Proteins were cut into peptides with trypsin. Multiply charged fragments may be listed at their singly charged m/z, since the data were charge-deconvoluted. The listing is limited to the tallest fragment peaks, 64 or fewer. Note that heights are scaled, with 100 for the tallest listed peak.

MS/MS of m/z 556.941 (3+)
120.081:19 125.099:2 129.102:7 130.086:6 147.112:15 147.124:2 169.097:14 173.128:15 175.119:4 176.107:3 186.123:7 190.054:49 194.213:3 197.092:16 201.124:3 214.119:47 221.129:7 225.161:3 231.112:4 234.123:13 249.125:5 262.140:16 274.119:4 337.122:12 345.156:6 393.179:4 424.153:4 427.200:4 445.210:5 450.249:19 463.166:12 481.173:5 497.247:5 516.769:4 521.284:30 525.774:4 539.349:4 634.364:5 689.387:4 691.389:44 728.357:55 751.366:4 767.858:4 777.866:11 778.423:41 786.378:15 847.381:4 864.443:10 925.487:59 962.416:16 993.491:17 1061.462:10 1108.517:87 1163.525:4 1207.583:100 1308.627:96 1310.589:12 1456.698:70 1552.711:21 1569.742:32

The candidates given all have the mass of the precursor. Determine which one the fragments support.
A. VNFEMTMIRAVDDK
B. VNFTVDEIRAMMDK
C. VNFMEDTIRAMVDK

B, sequence VNFTVDEIRAMMDK. Tally of matched b and y ions: 6 for A, 14 for B and 6 for C.

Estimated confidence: 99%
Annotation: y1 at 147.11, y2 at 262.14, y3 at 393.18, y3^2+ at 197.09, y6 at 751.37, y7 at 864.44, y8 at 993.49, y8^2+ at 497.25, y9 at 1108.52, y10 at 1207.58, y11 at 1308.63, y12^2+ at 728.36, y13 at 1569.74, b2 at 214.12, y1-H2O at 129.10, y1-NH3 at 130.09, y13-NH3 at 1552.71, b4-NH3 at 445.21, a2 at 186.12, internal TV-CO at 173.13, internal TV at 201.12, internal FT-CO at 221.13, internal FT-H2O at 231.11, internal FT at 249.13, immonium F at 120.08